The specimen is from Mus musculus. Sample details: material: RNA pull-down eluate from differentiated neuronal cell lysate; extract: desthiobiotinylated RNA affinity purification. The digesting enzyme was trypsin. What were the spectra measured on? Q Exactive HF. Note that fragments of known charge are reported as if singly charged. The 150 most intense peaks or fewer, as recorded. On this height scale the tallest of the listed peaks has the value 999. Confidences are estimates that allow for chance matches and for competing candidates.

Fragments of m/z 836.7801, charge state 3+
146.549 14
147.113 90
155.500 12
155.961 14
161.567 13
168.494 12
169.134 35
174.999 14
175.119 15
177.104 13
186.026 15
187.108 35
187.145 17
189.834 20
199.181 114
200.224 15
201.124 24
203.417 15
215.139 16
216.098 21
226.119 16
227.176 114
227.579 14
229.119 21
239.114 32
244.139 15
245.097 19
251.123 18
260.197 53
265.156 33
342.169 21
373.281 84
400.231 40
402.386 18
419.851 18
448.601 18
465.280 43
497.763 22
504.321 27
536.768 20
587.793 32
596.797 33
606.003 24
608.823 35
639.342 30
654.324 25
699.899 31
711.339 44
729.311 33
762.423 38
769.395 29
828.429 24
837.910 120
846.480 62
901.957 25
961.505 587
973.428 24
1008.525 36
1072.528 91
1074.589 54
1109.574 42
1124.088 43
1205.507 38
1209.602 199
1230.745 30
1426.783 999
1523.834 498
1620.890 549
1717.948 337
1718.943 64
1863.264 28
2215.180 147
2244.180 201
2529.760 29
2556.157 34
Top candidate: SRPPEERPPGLPLPPPPPSSSAVF (toss-up)
Precursor neutral mass: 2507.318 Da
Annotation:
244.139  b2
265.156  y2
608.823  b11^2
762.423  b14^2
1124.088  y22-18^2
1426.783  b13
1523.834  b14
1620.890  b15
1717.948  b16
1718.943  b16 iso1
2244.180  b22